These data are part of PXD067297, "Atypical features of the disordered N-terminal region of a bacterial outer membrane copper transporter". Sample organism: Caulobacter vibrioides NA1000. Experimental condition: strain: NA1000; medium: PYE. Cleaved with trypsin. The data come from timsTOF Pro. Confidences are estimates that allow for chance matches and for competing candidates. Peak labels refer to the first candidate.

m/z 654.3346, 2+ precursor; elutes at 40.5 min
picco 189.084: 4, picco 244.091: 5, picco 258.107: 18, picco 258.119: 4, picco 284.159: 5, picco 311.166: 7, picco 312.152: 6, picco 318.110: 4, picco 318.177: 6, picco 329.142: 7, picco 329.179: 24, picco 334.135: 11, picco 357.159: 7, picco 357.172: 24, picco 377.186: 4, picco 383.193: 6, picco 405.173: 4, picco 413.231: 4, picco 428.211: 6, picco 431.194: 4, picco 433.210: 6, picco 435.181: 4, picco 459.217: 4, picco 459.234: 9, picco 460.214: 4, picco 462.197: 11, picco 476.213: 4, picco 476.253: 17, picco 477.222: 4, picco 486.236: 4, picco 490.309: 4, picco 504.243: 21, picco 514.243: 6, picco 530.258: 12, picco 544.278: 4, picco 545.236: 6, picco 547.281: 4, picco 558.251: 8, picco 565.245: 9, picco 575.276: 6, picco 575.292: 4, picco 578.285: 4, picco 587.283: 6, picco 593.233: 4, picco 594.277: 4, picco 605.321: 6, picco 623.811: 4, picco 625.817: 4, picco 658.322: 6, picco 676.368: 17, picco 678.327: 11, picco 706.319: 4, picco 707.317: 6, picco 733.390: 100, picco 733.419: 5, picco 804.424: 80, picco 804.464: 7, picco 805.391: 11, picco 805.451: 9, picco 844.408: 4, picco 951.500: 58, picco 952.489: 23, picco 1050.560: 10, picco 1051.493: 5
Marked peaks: y4 (490.31), y5 +D (605.32), y6 +A (676.37), y7 +G (733.39), y8 +A (804.42), y9 +F (951.50), y9^2 (476.25), y10 +V (1050.56), b3 +ADA (258.11), b4 +V (357.17), b5 +F (504.24), b6 +A (575.28), b5-18 (486.24), a4 (329.18), a6 (547.28), int. GAD (244.09), int. ADM (318.11), int. ADMI (431.19), int. DAVF (433.21)
Proposed peptides: {"ADAVFAGADMIVK": "99%"}
PTMs: none | Molecular formula: C58H94N14O18S | Calculated monoisotopic mass: 1306.6591 Da | Error: -3.4 ppm | Share of listed intensity explained: 59% | Order not shown by the fragments: A1-A3, M10-K13